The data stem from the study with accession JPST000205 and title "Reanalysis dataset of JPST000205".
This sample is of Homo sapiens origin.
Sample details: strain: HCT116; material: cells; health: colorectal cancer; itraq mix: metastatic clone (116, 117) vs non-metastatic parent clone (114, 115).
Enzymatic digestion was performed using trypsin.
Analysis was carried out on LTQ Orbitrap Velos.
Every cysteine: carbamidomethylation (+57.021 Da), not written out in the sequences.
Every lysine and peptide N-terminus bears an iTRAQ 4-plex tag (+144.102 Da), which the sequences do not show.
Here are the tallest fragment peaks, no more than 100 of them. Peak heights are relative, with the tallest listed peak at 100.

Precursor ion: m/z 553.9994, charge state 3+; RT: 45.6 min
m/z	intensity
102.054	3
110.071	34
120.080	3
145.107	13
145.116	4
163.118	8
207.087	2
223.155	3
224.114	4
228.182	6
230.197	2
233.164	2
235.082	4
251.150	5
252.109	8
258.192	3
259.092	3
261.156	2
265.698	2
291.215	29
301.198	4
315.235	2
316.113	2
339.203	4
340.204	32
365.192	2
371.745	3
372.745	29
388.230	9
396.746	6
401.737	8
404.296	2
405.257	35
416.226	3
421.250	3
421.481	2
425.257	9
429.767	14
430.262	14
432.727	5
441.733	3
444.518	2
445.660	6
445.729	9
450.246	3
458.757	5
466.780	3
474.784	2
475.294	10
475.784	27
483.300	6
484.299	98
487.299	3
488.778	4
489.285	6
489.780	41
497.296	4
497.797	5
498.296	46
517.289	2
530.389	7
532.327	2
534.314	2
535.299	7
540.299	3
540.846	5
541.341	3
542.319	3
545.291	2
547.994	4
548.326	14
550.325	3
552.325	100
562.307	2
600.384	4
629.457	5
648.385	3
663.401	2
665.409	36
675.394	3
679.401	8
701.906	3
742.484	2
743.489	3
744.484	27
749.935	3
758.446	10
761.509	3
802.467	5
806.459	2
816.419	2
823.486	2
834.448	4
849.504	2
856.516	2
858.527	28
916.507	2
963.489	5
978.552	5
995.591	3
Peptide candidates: {"IKVDNHLFNK": 0.99}
Formula: C68[13C]9H126N19[15N]3O18
Calculated monoisotopic mass: 1658.9833 Da
Cleavages seen: 9 of 9
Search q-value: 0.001
Neutral mass: 1658.976 Da
Residues whose order the peaks leave open: none
Ions assigned: 552.325 (y3); 498.296 (b6^2); 489.780 (b6-NH3^2); 665.409 (y4); 405.257 (y2); 110.071 (H immonium); 291.215 (y1); 372.745 (b4^2); 858.527 (b5); 744.484 (b4); 548.326 (precursor-NH3^3); 429.767 (b5^2); 430.262 (b5^2 iso1); 145.107 (whole tag); 388.230 (y2-NH3); 252.109 (int. NH); 401.737 (y5^2); 535.299 (y3-NH3); 530.389 (b2); 458.757 (y6^2); 629.457 (b3); 802.467 (y5); 978.552 (b6-NH3); 251.150 (int. HL); 224.114 (int. NH-CO); 547.994 (precursor-H2O^3); 487.299 (int. KVD); 648.385 (y4-NH3); 223.155 (int. HL-CO); 258.192 (b1); 120.080 (F immonium); 701.906 (y9^2); 421.250 (b5-NH3^2); 450.246 (y6-NH3^2); 995.591 (b6); 534.314 (y3-H2O); 916.507 (y6); 365.192 (int. NHL); 265.698 (b2^2); 315.235 (b3^2); 230.197 (a1); 261.156 (int. LF); 233.164 (int. LF-CO)